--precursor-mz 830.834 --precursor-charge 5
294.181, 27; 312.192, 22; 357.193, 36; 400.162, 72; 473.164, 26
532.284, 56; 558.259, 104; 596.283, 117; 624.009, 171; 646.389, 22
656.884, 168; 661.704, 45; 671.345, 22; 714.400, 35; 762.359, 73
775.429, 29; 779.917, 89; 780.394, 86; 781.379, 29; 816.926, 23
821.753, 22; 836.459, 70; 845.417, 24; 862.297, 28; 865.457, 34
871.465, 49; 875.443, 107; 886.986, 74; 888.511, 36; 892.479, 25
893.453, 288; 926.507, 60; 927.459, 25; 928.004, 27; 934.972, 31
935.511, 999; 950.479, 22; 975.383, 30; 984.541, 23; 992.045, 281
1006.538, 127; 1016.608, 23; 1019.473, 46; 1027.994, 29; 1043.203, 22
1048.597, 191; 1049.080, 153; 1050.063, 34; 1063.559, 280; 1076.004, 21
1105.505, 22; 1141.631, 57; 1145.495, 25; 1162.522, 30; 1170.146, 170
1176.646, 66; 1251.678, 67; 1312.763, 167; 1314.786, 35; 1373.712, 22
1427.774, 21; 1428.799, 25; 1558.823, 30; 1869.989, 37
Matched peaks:
y5	646.389
y6 +E	775.429
y7 +I	888.511
y8 +K	1016.608
y11 +PAQ	1312.763
y11++	656.884
y12 +D	1427.774
y12++	714.400
y13 +M	1558.823
y13++	779.917
y14++ +I	836.459
y15++ +T	886.986
y16++ +P	935.511
y16+++	624.009
y17++ +L	992.045
y17+++	661.704
y18++ +I	1048.597
y19++ +W	1141.631
y20++ +G	1170.146
y21++ +Y	1251.678
y23++ +DE	1373.712
b3 +DFH	400.162
b5 +PV	596.283
b8 +PSI	893.453
b9 +I	1006.538
b10 +G	1063.559
b10++	532.284
b11 +I	1176.646
b18++	1027.994
y16-H2O++	926.507
b7-H2O	762.359
b8-H2O	875.443
b18-NH3++	1019.473
b19-NH3++	1076.004
a8	865.457
int PVP	294.181
int LPT	312.192
int GWI	357.193
int NNDE	473.164
int PTIMD	558.259
Assignment: DFHPVPSIIGINNDEYGWILPTIMDPAQKIEEITRK
Confidence in the match: 99%
Other possibilities: none in contention
Formula: C189H293N47O56S | Share of listed intensity explained: 84% | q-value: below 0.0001 | Taxon: Mus musculus | Measured neutral mass: 4149.134 Da | Residues the ladder does not order: D1-H3, P4-V5, P6-I8, D14-E15, P26-Q28, E32-K36

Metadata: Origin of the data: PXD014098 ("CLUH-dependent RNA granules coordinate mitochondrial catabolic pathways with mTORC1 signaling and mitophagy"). The sample comes from Mus musculus. Experimental condition: material: primary hepatocytes; genotype: liver-specific Cluh knockout. The enzyme used for digestion was trypsin. Which instrument and fragmentation? Q Exactive and HCD.